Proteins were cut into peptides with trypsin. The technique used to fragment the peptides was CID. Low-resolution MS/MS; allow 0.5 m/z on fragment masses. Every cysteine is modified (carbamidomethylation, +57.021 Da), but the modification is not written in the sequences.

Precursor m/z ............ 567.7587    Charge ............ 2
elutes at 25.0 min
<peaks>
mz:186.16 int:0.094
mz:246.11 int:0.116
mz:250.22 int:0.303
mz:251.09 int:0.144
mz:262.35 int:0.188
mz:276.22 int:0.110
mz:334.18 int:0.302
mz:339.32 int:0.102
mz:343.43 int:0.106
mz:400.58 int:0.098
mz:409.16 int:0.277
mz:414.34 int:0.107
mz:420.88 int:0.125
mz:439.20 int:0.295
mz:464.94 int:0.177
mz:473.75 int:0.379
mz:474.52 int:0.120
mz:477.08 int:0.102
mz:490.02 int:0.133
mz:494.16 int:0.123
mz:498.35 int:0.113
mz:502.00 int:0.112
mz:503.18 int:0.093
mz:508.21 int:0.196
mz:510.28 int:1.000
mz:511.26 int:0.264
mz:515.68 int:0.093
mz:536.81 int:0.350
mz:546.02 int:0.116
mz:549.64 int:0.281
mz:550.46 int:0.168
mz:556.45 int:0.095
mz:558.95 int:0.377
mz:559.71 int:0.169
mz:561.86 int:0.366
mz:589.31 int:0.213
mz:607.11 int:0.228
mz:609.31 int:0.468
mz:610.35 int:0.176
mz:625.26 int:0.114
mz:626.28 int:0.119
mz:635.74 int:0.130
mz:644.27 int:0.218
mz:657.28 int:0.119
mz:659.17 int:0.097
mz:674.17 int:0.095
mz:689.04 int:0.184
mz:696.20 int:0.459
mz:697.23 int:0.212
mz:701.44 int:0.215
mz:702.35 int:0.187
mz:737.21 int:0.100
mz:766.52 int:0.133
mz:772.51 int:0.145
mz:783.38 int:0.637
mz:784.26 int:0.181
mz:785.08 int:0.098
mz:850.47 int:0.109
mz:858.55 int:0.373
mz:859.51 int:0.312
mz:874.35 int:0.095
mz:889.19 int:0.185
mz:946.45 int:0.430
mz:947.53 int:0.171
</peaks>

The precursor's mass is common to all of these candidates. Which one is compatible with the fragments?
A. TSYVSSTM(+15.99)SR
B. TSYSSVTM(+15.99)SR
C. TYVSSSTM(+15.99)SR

TSYSSVTM(+15.99)SR, choice B.

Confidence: 99%
Fragment assignments:
- y(4)+, 510.28
- y(7)+, 783.38
- y(5)+, 609.31
- y(6)+, 696.20
- y(8)+, 946.45
- y(8)++, 473.75
- precursor-H2O++, 558.95
- b(3)-H2O+, 334.18
- b(4)+, 439.20
- y(3)+, 409.16
- y(4)+ M+1, 511.26
- y(6)+ M+1, 697.23
- b(5)-H2O+, 508.21
- y(7)+ M+1, 784.26
- y(5)+ M+1, 610.35
- y(8)+ M+1, 947.53
- b(6)+, 625.26